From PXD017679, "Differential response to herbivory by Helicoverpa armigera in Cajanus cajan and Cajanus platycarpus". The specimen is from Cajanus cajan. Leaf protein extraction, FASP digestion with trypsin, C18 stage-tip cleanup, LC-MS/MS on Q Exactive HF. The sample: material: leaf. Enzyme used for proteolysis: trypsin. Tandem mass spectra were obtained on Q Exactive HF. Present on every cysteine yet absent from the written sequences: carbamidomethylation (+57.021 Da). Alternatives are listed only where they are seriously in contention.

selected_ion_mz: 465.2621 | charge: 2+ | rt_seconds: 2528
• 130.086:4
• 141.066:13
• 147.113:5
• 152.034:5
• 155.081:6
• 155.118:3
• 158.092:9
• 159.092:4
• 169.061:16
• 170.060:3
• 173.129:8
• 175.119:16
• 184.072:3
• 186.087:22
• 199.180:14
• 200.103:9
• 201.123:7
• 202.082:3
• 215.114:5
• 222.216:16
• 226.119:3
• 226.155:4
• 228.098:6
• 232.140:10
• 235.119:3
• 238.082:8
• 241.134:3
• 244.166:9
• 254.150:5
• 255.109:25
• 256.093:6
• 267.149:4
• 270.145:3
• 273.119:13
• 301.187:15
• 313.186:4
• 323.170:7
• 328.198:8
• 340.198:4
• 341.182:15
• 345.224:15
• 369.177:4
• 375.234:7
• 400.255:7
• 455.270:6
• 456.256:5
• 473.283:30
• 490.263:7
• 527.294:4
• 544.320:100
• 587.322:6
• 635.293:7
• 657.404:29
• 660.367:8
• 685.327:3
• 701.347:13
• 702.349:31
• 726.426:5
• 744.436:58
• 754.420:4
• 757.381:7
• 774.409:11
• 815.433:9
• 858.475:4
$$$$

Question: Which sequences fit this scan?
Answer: ANSLAQLGR
Confidence: 99%

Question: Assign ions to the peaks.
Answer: 158.09 (a(2)) | 169.06 (b(2)-NH3) | 173.13 (int. SL-CO) | 175.12 (y(1)) | 184.07 (int. NS-H2O) | 186.09 (b(2)) | 200.10 (int. AQ) | 201.12 (int. SL) | 202.08 (int. NS) | 215.11 (y(2)-NH3) | 232.14 (y(2)) | 255.11 (b(3)-H2O) | 256.09 (b(3)-NH3) | 273.12 (b(3)) | 313.19 (int. LAQ) | 328.20 (y(3)-NH3) | 345.22 (y(3)) | 369.18 (b(4)-NH3) | 455.27 (y(4)-H2O) | 456.26 (prec-H2O²⁺) | 473.28 (y(4)) | 527.29 (y(5)-NH3) | 544.32 (y(5)) | 657.40 (y(6)) | 726.43 (y(7)-H2O) | 744.44 (y(7)) | 858.48 (y(8))

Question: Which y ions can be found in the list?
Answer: y1, y2, y3, y4, y5, y6, y7 and y8.

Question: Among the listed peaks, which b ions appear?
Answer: b2 and b3.

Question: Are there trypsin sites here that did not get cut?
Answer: No missed sites.

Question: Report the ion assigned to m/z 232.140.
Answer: For m/z 232.140, the assignment is y(2): the last 2 residues (GR), charge 1+.